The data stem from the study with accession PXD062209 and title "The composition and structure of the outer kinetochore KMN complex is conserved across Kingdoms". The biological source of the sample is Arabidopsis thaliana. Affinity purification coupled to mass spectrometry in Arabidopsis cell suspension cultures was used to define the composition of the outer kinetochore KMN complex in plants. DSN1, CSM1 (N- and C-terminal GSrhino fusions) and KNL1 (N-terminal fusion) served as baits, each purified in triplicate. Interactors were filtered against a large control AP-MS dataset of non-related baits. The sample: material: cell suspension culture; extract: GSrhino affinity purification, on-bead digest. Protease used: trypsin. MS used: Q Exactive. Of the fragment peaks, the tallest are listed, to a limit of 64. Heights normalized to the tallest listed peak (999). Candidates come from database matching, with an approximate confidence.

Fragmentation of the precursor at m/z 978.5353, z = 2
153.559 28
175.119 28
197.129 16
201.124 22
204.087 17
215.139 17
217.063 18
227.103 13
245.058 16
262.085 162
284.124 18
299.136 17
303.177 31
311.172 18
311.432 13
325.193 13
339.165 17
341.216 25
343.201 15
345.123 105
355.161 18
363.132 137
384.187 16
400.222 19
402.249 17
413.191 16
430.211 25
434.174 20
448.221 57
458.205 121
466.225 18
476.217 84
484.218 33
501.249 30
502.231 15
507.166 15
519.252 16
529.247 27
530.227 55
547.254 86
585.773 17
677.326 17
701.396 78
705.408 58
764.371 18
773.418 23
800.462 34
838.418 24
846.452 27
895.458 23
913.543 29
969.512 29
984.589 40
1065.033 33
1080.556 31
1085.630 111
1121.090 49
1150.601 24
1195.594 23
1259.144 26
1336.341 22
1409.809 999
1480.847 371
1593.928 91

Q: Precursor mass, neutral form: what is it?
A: 1955.056 Da, found by subtracting 1.00728 from the m/z and multiplying the difference by 2.

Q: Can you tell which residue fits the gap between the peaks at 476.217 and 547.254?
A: The observed gap, 71.037, agrees with the residue mass of alanine (A), 71.037.

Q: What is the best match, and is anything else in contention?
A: {"M[Oxidation]NTIAPNLTALVGELVGAR": 0.99}

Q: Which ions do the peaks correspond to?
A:
y1	175.12
internal-TI-H2O	197.13
internal-TI	215.14
b2-NH3	245.06
b2	262.09
b3-CH4SO	299.14
y3	303.18
internal-ALVG	341.22
b3-H2O	345.12
b3	363.13
y4	402.25
a4	448.22
b4-H2O	458.21
b4	476.22
b5-H2O	529.25
b5-NH3	530.23
b5	547.25
y7	701.40
y14^2+	705.41
y8	800.46
y9	913.54
y10	984.59
y11	1085.63
y14	1409.81
y15	1480.85
y16	1593.93